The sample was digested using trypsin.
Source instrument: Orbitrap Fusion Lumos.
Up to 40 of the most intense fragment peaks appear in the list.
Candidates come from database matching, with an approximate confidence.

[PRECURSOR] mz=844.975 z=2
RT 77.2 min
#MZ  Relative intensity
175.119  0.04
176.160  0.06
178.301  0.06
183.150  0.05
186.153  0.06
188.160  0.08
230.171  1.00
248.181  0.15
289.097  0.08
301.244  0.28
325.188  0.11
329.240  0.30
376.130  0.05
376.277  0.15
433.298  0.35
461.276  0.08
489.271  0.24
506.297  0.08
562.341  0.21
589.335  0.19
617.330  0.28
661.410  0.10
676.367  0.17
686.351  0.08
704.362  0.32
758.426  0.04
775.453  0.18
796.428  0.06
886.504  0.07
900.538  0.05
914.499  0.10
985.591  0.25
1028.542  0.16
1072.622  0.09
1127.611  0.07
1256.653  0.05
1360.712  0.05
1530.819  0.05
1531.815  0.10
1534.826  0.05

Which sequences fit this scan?
[TMT6plex]-VC[Carbamidomethyl]QSPINVEGK[TMT6plex]
Match confidence: confident, 99%

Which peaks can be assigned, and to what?
tag ion 230.17
internal C[Carbamidomethyl]Q 289.10
a1+ 301.24
internal PIN 325.19
b1+ 329.24
internal C[Carbamidomethyl]QS 376.13
y1+ 376.28
y2+ 433.30
a2+ 461.28
b2+ 489.27
y3+ 562.34
a3+ 589.34
b3+ 617.33
y4+ 661.41
a4+ 676.37
b4-H2O+ 686.35
b4+ 704.36
y5-NH3+ 758.43
y5+ 775.45
a6+ 886.50
b6+ 914.50
y7+ 985.59
b7+ 1028.54
y8+ 1072.62
b8+ 1127.61
b9+ 1256.65
y10+ 1360.71

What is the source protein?
Type 1 phosphatidylinositol 4,5-bisphosphate 4-phosphatase (Pip4p1, Q3TWL2), residues 93 to 103.

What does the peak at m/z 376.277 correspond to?
m/z 376.277 represents y1+, namely the last residue (K), charge 1+.

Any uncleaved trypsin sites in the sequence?
No.

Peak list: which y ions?
y1, y2, y3, y4, y5, y7, y8 and y10.